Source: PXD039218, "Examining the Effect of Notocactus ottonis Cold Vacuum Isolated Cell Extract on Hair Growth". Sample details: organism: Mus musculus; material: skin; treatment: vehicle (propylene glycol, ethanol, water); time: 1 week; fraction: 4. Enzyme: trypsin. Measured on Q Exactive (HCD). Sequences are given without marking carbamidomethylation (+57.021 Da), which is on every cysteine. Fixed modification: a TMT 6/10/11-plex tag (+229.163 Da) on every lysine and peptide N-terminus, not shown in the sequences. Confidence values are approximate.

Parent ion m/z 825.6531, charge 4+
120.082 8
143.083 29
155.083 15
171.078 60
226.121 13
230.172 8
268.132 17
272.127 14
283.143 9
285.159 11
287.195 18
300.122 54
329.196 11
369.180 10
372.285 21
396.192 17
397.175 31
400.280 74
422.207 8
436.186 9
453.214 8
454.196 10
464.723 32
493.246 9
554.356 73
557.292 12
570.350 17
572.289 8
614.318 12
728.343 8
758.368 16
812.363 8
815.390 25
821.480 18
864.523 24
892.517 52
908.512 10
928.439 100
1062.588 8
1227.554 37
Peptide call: GLPGPP[Oxidation]GAP[Oxidation]GPQGFQGPP[Oxidation]GEP[Oxidation]GEP[Oxidation]GGSGPMGPR [less likely]; or GLP[Oxidation]GPPGAP[Oxidation]GPQGFQGPP[Oxidation]GEP[Oxidation]GEP[Oxidation]GGSGPMGPR [less likely]
Fragment annotation, assuming the first: y3 329.196; y5 557.292; y6 614.318; y8 758.368; y9 815.390; y10 928.439; y10(2+) 464.723; y13 1227.554; y17(2+) 812.363; b1 287.195; b2 400.280; b4 554.356; b7 821.480; b8 892.517; b10 1062.588; a2 372.285; a8 864.523; int P[Oxidation]G-CO 143.083; int PG 155.083; int P[Oxidation]G 171.078; int PQ 226.121; int GPP[Oxidation] 268.132; int GPQ 283.143; int P[Oxidation]GE 300.122; int P[Oxidation]GPQ 396.192; int PP[Oxidation]GE 397.175; int PGPP[Oxidation]G 422.207; int P[Oxidation]GPQG 453.214; int PGPP[Oxidation]GA 493.246; imm F 120.082; intact tag 230.172